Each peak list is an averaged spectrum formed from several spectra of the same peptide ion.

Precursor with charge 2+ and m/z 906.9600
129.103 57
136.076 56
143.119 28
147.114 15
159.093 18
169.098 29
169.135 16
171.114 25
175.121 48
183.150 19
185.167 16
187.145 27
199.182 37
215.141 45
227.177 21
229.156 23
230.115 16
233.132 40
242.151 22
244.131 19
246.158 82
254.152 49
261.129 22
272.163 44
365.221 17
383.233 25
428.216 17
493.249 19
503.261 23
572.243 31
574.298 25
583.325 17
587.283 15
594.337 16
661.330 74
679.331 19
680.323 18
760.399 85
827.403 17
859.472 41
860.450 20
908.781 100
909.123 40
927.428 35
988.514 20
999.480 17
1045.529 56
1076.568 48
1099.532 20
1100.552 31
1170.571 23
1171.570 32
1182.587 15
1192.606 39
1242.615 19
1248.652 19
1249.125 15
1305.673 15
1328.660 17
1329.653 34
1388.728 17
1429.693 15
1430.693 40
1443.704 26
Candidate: KYDTLFGEVVSAAADAR, almost certain
Molecular formula: C80H125N21O27
Calculated monoisotopic mass: 1811.9054 Da
Matched intensity: 30%
Order not fixed by the main ion series: K1-L5, A13-D15
Peaks accounted for: 136.076 (Y immonium), 175.121 (y1), 230.115 (int. SAA), 246.158 (y2), 503.261 (y5), 574.298 (y6), 661.330 (y7), 760.399 (y8), 859.472 (y9), 988.514 (y10), 1045.529 (y11), 1192.606 (y12), 1388.728 (y14-H2O)

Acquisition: Sample organism: Escherichia coli. The spectra were recorded with HCD fragmentation.